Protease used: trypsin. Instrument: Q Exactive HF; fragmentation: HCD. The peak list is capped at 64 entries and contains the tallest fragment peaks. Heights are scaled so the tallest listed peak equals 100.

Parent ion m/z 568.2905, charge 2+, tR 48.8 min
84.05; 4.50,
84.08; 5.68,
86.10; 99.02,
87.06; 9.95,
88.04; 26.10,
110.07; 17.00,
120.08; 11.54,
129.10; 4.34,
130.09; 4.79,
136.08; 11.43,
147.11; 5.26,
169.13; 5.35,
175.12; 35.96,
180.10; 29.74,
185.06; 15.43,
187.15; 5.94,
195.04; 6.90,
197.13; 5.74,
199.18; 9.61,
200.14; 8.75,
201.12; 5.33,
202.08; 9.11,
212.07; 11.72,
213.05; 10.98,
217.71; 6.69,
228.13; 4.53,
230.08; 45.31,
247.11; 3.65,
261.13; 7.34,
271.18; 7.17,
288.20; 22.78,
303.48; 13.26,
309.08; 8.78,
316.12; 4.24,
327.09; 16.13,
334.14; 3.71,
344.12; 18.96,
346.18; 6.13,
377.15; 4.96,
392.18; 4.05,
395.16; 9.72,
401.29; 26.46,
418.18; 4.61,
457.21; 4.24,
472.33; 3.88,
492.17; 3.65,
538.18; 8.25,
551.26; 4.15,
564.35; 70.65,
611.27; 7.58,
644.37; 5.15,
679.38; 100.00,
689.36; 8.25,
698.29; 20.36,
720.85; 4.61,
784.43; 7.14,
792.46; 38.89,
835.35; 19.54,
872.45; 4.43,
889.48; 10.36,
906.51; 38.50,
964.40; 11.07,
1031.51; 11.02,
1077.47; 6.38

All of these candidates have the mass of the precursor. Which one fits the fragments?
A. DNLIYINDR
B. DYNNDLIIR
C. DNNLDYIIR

C, namely DNNLDYIIR.

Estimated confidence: very high, 99%
Peak assignments:
* 175.12 = y1
* 288.20 = y2
* 401.29 = y3
* 564.35 = y4
* 679.38 = y5
* 792.46 = y6
* 906.51 = y7
* 230.08 = b2
* 344.12 = b3
* 457.21 = b4
* 271.18 = y2-NH3
* 889.48 = y7-NH3
* 212.07 = b2-H2O
* 213.05 = b2-NH3
* 327.09 = b3-NH3
* 88.04 = a1
* 202.08 = a2
* 316.12 = a3
* 200.14 = int(NL-CO)
* 228.13 = int(NL)
* 392.18 = int(LDY)
* 86.10 = immonium L/I
* 87.06 = immonium N
* 136.08 = immonium Y